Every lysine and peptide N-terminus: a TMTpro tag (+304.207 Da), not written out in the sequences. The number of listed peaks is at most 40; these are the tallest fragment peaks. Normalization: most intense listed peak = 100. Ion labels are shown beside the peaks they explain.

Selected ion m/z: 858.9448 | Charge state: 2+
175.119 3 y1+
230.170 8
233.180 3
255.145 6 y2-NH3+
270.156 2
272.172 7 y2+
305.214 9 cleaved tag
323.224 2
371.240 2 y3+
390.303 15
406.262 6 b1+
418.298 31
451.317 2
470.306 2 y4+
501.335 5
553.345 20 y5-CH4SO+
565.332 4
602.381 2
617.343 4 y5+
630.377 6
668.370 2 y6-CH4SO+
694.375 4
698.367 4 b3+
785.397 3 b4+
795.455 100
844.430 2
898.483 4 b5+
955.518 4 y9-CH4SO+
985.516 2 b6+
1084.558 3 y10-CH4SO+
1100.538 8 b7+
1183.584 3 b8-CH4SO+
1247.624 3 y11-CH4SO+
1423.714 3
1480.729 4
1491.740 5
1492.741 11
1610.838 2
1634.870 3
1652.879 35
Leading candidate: TYESLSDM[Oxidation]VVPR
Probability correct: 0.90
Formula: C68[13C]7H122N16[15N]2O25S; Monoisotopic mass: 1715.8725 Da; Explained intensity: 27%; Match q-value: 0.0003; Protein's organism: Mus musculus; Observed mass: 1715.875 Da; Residues the ladder does not order: Y2-E3

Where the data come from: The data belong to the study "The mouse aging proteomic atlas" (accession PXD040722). Organism(s): Mus musculus. The sample: strain: C57BL/6J; genotype: wild type; mixed in run: ages 6, 15, 24 and 30 months. The digestion used trypsin. Data acquired on Orbitrap Fusion Lumos.